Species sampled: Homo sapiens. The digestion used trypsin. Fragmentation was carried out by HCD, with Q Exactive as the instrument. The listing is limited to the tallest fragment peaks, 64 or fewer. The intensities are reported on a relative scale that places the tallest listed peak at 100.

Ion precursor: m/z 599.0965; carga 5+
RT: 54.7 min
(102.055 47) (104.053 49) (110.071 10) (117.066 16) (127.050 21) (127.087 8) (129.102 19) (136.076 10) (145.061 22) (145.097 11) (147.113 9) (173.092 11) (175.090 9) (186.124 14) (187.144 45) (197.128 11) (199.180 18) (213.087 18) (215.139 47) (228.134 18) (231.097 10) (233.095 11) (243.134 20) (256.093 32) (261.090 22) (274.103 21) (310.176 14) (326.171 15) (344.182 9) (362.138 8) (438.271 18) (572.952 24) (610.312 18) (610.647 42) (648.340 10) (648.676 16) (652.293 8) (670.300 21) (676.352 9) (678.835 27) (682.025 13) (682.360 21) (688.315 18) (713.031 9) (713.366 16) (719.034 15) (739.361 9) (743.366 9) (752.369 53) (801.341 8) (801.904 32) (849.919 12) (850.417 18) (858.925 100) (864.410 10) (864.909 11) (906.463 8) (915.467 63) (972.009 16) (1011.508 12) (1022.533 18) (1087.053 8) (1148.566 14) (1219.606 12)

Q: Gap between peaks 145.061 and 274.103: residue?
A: The gap amounts to 129.042; the matching residue is glutamate (E) at residue mass 129.043.

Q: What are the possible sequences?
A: GSELETAMETLINVFHAHSGKEGDKYK
Conf.: firm
Other possibilities: none

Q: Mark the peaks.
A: y1 at 147.113; y2 at 310.176; y3 at 438.271; y5 at 610.312; y6 at 739.361; y9 at 1011.508; y10 at 1148.566; y11 at 1219.606; y12^2 at 678.835; y13^2 at 752.369; y14^2 at 801.904; y15^2 at 858.925; y15^3 at 572.952; y16^2 at 915.467; y16^3 at 610.647; y17^2 at 972.009; y17^3 at 648.340; y18^2 at 1022.533; y18^3 at 682.025; y19^2 at 1087.053; b2 at 145.061; b3 at 274.103; b7 at 688.315; y1-H2O at 129.102; y8-H2O at 906.463; y13-H2O^2 at 743.366; y15-H2O^2 at 849.919; b2-H2O at 127.050; b3-H2O at 256.093; b7-H2O at 670.300; b8-H2O at 801.341; a2 at 117.066; internal TA-CO at 145.097; internal TA at 173.092; internal GK at 186.124; internal TL-CO at 187.144; internal TL-H2O at 197.128; internal ET-H2O at 213.087; internal TL at 215.139; internal IN at 228.134; internal ET at 231.097; internal ME-CO at 233.095; internal EL at 243.134; internal ME at 261.090; internal LET-H2O at 326.171; internal LET at 344.182; internal MET at 362.138; immonium E at 102.055; immonium M at 104.053; immonium H at 110.071; immonium Y at 136.076; y17^3 isotope at 648.676; y18^3 isotope at 682.360; y15-H2O^2 isotope at 850.417

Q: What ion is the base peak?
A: Peak at m/z 858.925, assigned y15^2: the last 15 residues (NVFHAHSGKEGDKYK), charge 2+.

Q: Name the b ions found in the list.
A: b2, b3 and b7.